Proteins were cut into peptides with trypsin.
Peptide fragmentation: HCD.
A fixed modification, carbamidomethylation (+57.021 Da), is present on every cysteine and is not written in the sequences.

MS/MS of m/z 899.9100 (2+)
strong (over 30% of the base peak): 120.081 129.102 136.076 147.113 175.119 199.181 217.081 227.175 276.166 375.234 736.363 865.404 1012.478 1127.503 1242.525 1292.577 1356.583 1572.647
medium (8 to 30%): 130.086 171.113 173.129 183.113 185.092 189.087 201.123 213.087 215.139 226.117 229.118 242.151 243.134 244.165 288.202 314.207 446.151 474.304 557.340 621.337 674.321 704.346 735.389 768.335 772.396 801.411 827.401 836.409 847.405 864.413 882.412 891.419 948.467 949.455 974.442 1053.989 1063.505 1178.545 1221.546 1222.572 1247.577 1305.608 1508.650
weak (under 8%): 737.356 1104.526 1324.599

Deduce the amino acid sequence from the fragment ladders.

Precursor at m/z 899.9100 and 2+, hence neutral mass 1797.805 Da.

Stepping through the y ions from the C-terminus, beginning from water plus a proton (19.018):
y1 175.119: +156.101 = R
y2 276.166: +101.047 = T
y3 375.234: +99.068 = V
y4 474.304: +99.070 = V
y5 621.337: +147.033 = M(+15.99)
y6 736.363: +115.026 = D
y7 865.404: +129.041 = E
y8 1012.478: +147.074 = F
y9 1127.503: +115.025 = D
y10 1242.525: +115.022 = D
y11 1356.583: +114.058 = N
y13 1572.647: +216.064 = a gap, perhaps D + T, or E + S
Delta mass, final y ion to intact peptide (MH+): 226.17 = a mass that would fit L/I + L/I

b series, N-terminal end first, starting from the mass of a proton (1.007):
b2 227.175: +226.168 = a mass that would fit L/I + L/I
b3 314.207: +87.032 = S

The complement of y 1356.583 lies 129.03 from b 314.207: E

Combined: (226.168 Da)SENDDFEDM[+15.9949]VVTR. These steps give only the mass of each gap.

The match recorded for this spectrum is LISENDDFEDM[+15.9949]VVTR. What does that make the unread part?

Gap 226.168 -> LI (226.168)
The peptide's calculated mass is 1797.809 Da.

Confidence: confident, 99%
Fragment annotation: imm F (120.081); IS-CO internal (173.129); y1 (175.119); IS-H2O internal (183.113); SE-CO internal (189.087); a2 (199.181); IS internal (201.123); SE internal (217.081); b2 (227.175); y2 (276.166); b3 (314.207); y3 (375.234); SEND internal (446.151); y4 (474.304); y5-CH4SO (557.340); y5 (621.337); y6 (736.363); y7-CH4SO (801.411); y7-H2O (847.405); y7 (865.404); y8 (1012.478); y9-CH4SO (1063.505); y9 (1127.503); y10 (1242.525); y11-CH4SO (1292.577); y11 (1356.583); y13-CH4SO (1508.650); y13 (1572.647)